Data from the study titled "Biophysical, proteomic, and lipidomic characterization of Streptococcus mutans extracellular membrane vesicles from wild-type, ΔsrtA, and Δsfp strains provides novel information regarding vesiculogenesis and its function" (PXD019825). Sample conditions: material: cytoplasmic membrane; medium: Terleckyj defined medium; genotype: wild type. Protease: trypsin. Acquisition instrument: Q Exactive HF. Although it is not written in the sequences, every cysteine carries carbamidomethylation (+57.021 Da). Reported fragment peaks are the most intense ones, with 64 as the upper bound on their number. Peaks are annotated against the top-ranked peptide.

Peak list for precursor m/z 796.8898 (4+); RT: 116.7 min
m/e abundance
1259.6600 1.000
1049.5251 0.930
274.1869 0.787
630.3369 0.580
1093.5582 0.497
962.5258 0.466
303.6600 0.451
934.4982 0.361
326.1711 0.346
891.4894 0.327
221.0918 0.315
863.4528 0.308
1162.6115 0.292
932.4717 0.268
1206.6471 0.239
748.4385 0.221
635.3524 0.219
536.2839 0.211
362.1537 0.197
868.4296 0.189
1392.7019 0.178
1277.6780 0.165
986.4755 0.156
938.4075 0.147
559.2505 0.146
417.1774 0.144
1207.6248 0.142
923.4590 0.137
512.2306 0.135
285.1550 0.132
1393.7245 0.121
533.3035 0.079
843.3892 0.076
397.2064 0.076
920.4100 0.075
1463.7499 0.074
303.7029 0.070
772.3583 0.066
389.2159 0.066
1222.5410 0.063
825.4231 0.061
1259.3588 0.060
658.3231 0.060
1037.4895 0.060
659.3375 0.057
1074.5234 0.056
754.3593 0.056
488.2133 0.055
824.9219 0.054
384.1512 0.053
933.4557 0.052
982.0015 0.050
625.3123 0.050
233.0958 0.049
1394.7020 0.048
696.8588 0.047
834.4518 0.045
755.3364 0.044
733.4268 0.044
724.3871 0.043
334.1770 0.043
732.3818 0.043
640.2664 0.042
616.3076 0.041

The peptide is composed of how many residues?
31 residues in total.

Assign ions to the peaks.
533.3035 is y4 | 733.4268 is y6 +TV | 834.4518 is y7 +T | 891.4894 is y8 +G | 962.5258 is y9 +A | 1093.5582 is y10 +M | 1206.6471 is y11 +L | 1277.6780 is y12 +A | 1392.7019 is y13 +D | 696.8588 is y13++ | 1463.7499 is y14 +A | 732.3818 is y14++ | 824.9219 is y16++ +GQ | 868.4296 is y17++ +S | 932.4717 is y18++ +Q | 982.0015 is y19++ +V | 1074.5234 is y21++ +NA | 233.0958 is b2 +MT | 938.4075 is b9 | 1037.4895 is b10 +V | 1222.5410 is b12 +NA | 1259.6600 is y12-H2O | 630.3369 is y12-H2O++ | 923.4590 is y18-H2O++ | 1394.7020 is y28-NH3++ | 362.1537 is b3-H2O | 920.4100 is b9-H2O | 285.1550 is int AVN | 417.1774 is int PGFD | 488.2133 is int PGFDA | 559.2505 is int PGFDAA | 825.4231 is y16++ M+1

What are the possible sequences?
MTFPGFDAAVNAVQSGQADALMAGTTVTKER
Probability: 0.99
Other possibilities: none in contention

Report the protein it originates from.
ABC transporter substrate-binding protein/permease (IGS65_004085, A0AAX1K5A2), residues 69 to 99.

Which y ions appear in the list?
y4, y6, y7, y8, y9, y10, y11, y12, y13, y14, y16, y17, y18, y19 and y21.

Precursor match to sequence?
The theoretical value, m/z 796.8905, yields a relative error of -0.9 ppm.

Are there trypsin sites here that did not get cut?
1 (after K29).